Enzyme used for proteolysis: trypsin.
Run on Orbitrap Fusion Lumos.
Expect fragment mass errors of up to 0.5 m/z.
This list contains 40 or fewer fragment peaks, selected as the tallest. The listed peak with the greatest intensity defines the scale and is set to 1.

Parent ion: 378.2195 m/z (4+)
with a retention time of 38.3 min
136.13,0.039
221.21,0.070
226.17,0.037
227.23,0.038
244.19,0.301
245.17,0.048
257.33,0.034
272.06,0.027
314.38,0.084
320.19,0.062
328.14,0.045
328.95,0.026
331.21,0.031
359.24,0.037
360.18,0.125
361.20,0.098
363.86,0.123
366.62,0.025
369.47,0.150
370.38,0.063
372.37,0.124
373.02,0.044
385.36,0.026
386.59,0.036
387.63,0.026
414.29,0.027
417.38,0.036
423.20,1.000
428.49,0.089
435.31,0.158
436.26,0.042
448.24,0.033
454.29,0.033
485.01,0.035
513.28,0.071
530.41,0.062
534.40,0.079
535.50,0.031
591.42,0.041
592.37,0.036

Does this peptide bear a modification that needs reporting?
Modifications to report: none.

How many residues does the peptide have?
14 residues in total.

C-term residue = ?
That is arginine (R).

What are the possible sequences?
- QAWKLVSGPGTPLR, probability 98%

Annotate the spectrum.
314.38  b_5^2
363.86  b_6^2
385.36  y_3

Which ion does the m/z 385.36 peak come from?
That peak, m/z 385.36, is y_3: the last 3 residues (PLR), charge 1+.